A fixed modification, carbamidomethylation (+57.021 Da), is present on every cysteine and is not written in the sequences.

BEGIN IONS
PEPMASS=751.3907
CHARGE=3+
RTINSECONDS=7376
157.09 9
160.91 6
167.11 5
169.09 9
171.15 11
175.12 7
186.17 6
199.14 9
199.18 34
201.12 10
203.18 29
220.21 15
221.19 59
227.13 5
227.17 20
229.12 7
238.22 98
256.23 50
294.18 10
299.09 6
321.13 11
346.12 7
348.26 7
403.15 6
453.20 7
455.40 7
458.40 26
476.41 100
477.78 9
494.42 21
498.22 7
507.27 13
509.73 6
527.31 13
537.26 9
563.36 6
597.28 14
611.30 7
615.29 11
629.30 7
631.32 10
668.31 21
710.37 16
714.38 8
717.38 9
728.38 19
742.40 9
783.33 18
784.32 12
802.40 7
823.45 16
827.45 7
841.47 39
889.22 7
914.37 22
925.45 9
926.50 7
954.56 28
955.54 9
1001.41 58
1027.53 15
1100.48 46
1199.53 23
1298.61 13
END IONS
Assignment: ILSEEGLVIVVVSMDMNEFK (confidence 99%)
Mods: none; Molecular formula: C100H166N22O32S2; Theoretical neutral mass: 2251.1480 Da; Explained intensity: 34%; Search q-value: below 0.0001; Order taken from the database: S3-L7, N17-E18, F19-K20
Annotated peaks:
* 199.18 = a2+
* 227.17 = b2+
* 294.18 = y2+
* 346.12 = internal SEE
* 537.26 = y4+
* 611.30 = b6-H2O+
* 668.31 = y5+
* 742.40 = b7+
* 783.33 = y6+
* 823.45 = b8-H2O+
* 841.47 = b8+
* 914.37 = y7+
* 954.56 = b9+
* 1001.41 = y8+
* 1100.48 = y9+
* 1199.53 = y10+
* 1298.61 = y11+

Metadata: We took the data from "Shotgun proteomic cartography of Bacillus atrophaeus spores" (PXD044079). Source organism: Bacillus atrophaeus ATCC 9372. Recorded for this sample: strain: ATCC 9372; material: spores; extract: SDS-PAGE single band, trypsin digest. The peptides come from proteins digested with trypsin. Spectra from Q Exactive HF.